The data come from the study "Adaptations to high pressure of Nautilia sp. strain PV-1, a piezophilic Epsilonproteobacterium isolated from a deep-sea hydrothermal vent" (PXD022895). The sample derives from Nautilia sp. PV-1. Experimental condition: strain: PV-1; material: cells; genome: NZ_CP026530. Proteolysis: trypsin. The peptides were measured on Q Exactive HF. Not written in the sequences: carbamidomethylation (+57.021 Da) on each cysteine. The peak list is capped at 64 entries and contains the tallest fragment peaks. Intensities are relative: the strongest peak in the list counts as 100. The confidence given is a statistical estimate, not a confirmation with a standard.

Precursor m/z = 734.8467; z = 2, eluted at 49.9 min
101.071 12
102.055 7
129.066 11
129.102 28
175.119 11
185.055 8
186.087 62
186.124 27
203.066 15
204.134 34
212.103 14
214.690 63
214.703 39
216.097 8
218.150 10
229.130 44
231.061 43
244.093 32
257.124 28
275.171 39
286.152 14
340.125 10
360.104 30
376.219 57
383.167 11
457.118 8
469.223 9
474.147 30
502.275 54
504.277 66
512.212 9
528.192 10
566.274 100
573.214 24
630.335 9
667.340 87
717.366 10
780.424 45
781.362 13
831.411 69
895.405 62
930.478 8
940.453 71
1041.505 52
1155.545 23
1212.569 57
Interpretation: GAGAGNTCLYGATAGK, 99%
Mods: only the fixed ones; Elemental formula: C60H97N19O22S; Monoisotopic mass: 1467.6776 Da; Mass error: +0.8 ppm; Explained intensity: 52%; Protein match: glutamate synthase (NADPH) (NAMH_1569, B9L6G9); Neutral mass: 1467.679 Da; Order not shown by the fragments: G1-A2, G11-A12, G15-K16
Peak labels:
  101.07 a2
  129.07 b2
  129.10 y1-H2O
  186.09 b3
  186.12 y2-H2O
  204.13 y2
  216.10 NT internal
  229.13 a4
  257.12 b4
  275.17 y3
  376.22 y4
  504.28 y6
  512.21 b7-NH3
  667.34 y7
  780.42 y8
  940.45 y9
  1041.51 y10
  1155.55 y11
  1212.57 y12